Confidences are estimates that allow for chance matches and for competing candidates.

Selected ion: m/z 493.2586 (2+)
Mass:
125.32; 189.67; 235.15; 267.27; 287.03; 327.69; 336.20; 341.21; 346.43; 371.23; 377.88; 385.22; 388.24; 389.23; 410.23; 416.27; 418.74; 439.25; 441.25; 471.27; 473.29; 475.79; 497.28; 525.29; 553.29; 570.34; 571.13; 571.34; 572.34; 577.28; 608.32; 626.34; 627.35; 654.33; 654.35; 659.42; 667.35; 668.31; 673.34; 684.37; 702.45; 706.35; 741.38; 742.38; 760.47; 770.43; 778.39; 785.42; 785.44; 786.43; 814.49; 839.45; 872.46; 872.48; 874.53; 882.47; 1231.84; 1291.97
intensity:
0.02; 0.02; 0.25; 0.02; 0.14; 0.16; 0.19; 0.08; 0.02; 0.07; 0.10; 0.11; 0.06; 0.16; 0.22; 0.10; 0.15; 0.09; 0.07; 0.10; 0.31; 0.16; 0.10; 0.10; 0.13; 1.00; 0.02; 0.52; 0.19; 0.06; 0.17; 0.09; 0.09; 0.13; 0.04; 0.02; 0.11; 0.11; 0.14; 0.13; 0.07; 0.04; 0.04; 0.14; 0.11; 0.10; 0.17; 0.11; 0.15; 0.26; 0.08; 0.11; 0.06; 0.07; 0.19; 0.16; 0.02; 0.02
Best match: LSTNPGFHL
Assignment confidence: 0.99
Elemental formula: C45H68N12O13
Precursor error: -0.2 ppm
Share of listed intensity explained: 27%
Cleavages seen: 5 of 8
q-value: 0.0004
Protein: Glucokinase-1 (GLK1, P17709)
Location: 313-321
Specificity: one end was not made by the enzyme
Peak identities: a4+ (388.24); y3+ or b4+ (416.27); y4+ (473.29); b6-NH3+ (553.29); y5+ (570.34); y6-NH3+ (667.35); y6+ (684.37); y7+ (785.44); y8+ (872.48)

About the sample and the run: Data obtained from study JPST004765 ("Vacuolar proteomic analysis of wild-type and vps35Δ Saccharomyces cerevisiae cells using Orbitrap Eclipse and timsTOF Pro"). Sample source (organism): Saccharomyces cerevisiae. Recorded for this sample: strain: BY4741; material: isolated vacuoles; genotype: wild type; time: stationary phase. Digestion of the proteins employed trypsin. Fragment tolerance: 0.5 m/z.